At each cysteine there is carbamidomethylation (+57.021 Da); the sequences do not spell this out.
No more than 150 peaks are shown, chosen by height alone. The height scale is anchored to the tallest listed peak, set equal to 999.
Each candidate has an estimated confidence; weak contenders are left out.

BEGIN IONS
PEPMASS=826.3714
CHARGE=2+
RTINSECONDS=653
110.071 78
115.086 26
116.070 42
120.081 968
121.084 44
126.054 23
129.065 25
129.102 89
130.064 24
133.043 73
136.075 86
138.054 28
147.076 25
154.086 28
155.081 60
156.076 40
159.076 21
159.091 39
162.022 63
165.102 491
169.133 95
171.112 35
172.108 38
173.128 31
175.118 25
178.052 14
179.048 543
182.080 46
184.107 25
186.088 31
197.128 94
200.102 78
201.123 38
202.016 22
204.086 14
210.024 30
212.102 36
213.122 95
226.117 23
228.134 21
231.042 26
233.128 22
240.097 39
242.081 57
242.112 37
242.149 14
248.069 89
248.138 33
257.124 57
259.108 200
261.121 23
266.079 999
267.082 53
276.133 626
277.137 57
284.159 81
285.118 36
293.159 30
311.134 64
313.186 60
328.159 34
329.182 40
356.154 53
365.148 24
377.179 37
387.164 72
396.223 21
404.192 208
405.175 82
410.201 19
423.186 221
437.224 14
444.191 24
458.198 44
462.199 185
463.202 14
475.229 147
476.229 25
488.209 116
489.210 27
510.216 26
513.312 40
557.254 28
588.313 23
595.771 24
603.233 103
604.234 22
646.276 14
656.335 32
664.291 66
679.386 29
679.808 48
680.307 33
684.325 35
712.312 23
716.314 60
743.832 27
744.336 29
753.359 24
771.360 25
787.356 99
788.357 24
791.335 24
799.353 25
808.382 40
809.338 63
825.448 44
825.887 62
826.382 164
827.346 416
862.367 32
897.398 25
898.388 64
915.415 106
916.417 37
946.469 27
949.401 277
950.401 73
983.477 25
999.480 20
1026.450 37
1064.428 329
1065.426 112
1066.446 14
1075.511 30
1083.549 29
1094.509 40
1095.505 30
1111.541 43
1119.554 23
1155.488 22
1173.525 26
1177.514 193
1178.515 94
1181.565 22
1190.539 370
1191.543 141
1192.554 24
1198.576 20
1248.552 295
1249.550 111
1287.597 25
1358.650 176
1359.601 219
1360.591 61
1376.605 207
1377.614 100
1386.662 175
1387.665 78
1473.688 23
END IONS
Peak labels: 179.048 -> y1 +C, 266.079 -> y2 +S, 365.148 -> y3 +V, 462.199 -> y4 +P, 862.367 -> y7 +RED, 949.401 -> y8 +S, 1064.428 -> y9 +D, 1177.514 -> y10 +I, 1248.552 -> y11 +A, 1376.605 -> y12 +Q, 276.133 -> b2 +FQ, 404.192 -> b3 +Q, 475.229 -> b4 +A, 588.313 -> b5 +I, 946.469 -> b8 +DSR, 1075.511 -> b9 +E, 1190.539 -> b10 +D, 595.771 -> b10++, 1287.597 -> b11 +P, 1386.662 -> b12 +V, 1473.688 -> b13 +S, 248.069 -> y2-H2O, 444.191 -> y4-H2O, 679.808 -> y12-H2O++, 743.832 -> y13-H2O++, 259.108 -> b2-NH3, 387.164 -> b3-NH3, 458.198 -> b4-NH3, 248.138 -> a2, 169.133 -> internal-PV-CO, 172.108 -> internal-QA-CO, 197.128 -> internal-PV, 200.102 -> internal-QA, 257.124 -> internal-QQ, 284.159 -> internal-PVS, 313.186 -> internal-QAI, 328.159 -> internal-QQA, 488.209 -> internal-DSRE, 120.081 -> immonium F, 133.043 -> immonium C(cam), 121.084 -> immonium F 13C, 267.082 -> y2 13C, 277.137 -> b2 13C, 463.202 -> y4 13C, 476.229 -> b4 13C, 489.210 -> internal-DSRE 13C, 680.307 -> y12-H2O++ 13C, 744.336 -> y13-H2O++ 13C, 950.401 -> y8 13C, 1065.426 -> y9 13C, 1178.515 -> y10 13C, 1191.543 -> b10 13C, 1192.554 -> b10 13C2, 1249.550 -> y11 13C, 1377.614 -> y12 13C, 1387.665 -> b12 13C
Possible identities:
* FQQAIDSREDPVSC | 0.99
PTMs: only the fixed ones | Molecular formula: C68H106N20O26S | Error: -1.5 ppm | Intensity explained: 61% | Cleavages seen: 12 of 13 | Source protein: Caspase-14 (CASP14, P31944) | Protein positions: 68-81 | Organism: Homo sapiens | Neutral mass: 1650.728 Da | Residues the ladder does not order: F1-Q2

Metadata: Taxon: Homo sapiens. Sample details: material: sweat. Fragmentation type: HCD.